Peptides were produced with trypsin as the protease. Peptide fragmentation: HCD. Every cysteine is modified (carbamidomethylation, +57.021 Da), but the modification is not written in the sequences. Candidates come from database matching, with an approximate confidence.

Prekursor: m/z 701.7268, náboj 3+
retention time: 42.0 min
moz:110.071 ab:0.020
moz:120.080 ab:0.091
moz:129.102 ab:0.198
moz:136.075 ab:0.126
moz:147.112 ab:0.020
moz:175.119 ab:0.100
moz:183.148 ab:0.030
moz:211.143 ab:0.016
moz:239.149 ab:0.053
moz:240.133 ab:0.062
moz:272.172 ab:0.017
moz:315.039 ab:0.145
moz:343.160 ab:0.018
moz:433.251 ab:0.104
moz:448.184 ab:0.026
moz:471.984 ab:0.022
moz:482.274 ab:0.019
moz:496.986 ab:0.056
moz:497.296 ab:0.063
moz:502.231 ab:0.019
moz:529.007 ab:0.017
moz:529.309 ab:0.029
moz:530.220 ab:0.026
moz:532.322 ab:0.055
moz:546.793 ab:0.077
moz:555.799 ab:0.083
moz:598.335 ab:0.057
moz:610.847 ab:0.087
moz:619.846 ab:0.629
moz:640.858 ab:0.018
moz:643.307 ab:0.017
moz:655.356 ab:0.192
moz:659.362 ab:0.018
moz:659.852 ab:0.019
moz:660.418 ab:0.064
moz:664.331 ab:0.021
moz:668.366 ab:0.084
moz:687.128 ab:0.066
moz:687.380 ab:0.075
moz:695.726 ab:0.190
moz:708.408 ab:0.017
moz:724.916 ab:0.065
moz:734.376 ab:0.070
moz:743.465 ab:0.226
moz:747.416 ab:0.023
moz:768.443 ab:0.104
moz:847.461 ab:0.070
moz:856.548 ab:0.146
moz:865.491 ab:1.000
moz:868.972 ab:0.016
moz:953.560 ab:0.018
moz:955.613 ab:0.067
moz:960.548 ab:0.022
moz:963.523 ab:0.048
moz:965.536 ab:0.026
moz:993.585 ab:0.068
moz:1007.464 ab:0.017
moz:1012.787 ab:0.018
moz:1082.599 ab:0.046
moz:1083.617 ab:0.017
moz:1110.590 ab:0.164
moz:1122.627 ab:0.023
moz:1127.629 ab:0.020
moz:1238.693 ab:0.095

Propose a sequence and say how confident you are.
VRLYKYGTEKPLGFYIR
Probability: 99%

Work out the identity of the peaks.
b2-NH3 2+ 120.080, immonium Y 136.075, y1 175.119, PL-CO internal 183.148, PL internal 211.143, b2-NH3 239.149, y7 2+ 433.251, b8-H2O 2+ 482.274, y8 2+ 497.296, b4 532.322, b9-H2O 2+ 546.793, b9 2+ 555.799, y4 598.335, b10-H2O 2+ 610.847, b10 2+ 619.846, y11 2+ 640.858, y5 655.356, b11-H2O 2+ 659.362, b5 660.418, b11 2+ 668.366, parent-H2O 3+ 695.726, b12 2+ 724.916, y6 768.443, y7 865.491, y8 993.585, a9 1082.599, b9 1110.590, y9 1122.627, b10 1238.693

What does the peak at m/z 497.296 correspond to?
That peak, m/z 497.296, is y8 2+: the last 8 residues (KPLGFYIR), charge 2+.

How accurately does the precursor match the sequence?
Theoretical m/z = 701.7298, thus error = -4.3 ppm.